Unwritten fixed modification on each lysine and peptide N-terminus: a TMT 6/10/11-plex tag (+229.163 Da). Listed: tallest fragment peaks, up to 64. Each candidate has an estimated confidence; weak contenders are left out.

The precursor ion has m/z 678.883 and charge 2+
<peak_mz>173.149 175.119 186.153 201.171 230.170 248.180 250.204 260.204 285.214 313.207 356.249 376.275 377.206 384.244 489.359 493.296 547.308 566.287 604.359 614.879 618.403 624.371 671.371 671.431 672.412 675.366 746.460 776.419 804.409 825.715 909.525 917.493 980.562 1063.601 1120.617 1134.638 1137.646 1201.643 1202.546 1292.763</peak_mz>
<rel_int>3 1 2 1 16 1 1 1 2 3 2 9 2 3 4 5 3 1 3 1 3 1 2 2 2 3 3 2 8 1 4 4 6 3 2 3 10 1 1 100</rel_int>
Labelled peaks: 376.28 -> y1 +K; 489.36 -> y2 +I; 618.40 -> y3 +E; 746.46 -> y4 +Q; 909.53 -> y5 +Y; 980.56 -> y6 +A; 377.21 -> b1 +M[Oxidation]; 384.24 -> b2-64; 547.31 -> b3-64; 675.37 -> b4-64; 804.41 -> b5-64; 917.49 -> b6-64; 230.17 -> whole tag
Leading candidate: M[Oxidation]AYQEIK
Chance of being right: 90%
Close rivals: none close
Elemental formula: C55[13C]8H103N11[15N]2O17S
Theoretical neutral mass: 1355.7525 Da
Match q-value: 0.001
Protein's organism: Canis lupus
Measured neutral mass: 1355.751 Da

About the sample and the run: Sample from Canis lupus familiaris. Conditions of this sample: strain: MDCK-II. Cleavage enzyme: trypsin. The measurements were made on Orbitrap Fusion Lumos.